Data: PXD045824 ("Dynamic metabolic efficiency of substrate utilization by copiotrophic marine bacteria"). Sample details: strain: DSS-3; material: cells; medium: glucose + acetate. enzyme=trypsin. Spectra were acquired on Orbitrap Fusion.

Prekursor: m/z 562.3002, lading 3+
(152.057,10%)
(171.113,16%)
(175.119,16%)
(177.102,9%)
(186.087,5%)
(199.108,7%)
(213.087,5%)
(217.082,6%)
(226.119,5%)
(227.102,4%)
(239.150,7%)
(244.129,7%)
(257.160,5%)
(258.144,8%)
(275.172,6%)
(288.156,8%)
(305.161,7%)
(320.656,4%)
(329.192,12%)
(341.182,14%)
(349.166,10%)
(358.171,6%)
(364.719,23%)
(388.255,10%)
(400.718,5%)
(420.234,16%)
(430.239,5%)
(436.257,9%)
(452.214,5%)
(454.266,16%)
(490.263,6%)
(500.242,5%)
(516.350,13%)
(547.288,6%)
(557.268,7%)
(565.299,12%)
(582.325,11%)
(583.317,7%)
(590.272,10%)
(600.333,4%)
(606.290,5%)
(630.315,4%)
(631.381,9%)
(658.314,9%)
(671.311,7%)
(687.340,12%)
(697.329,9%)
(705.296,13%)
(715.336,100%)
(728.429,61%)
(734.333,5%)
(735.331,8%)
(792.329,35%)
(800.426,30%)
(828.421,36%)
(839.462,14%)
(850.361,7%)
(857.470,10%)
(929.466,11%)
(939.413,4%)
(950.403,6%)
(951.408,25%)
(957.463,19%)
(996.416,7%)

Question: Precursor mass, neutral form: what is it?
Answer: The value is 1683.879 Da, the product of (m/z − 1.00728) and 3.

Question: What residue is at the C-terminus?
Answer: Lysine, i.e. K.

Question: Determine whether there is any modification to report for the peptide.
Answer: Nope.

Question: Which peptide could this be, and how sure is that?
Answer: VRDEGTGIEPDKLQK
Certainty: confident, 99%

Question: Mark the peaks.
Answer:
715.336	b7
728.429	y6
828.421	b8
800.426	a8
364.719	y6++
957.463	b9
171.113	int GI
420.234	y7-H2O++
454.266	int PDKL
341.182	int PDK
839.462	y7-H2O
516.350	y4
687.340	a7
582.325	int PDKLQ
929.466	a9
857.470	y7
388.255	y3
349.166	b7-H2O++
697.329	b7-H2O
177.102	b3-H2O++
658.314	b6
631.381	y5
258.144	y2-NH3
244.129	int DK
239.150	b2-NH3
557.268	b5
199.108	int EP-CO
275.172	y2
358.171	b7++
500.242	b4
257.160	y2-H2O
213.087	int PD
320.656	b6-H2O++
630.315	a6
227.102	int EP
Apparently also in the isolation window: GAGFSDC(+57.02)TPGR (2+, m/z 562.74): y1 175.119, b3 186.087, y3 329.192, y4 430.239, y5 590.272, y6 705.296, y7 792.329, y9 996.416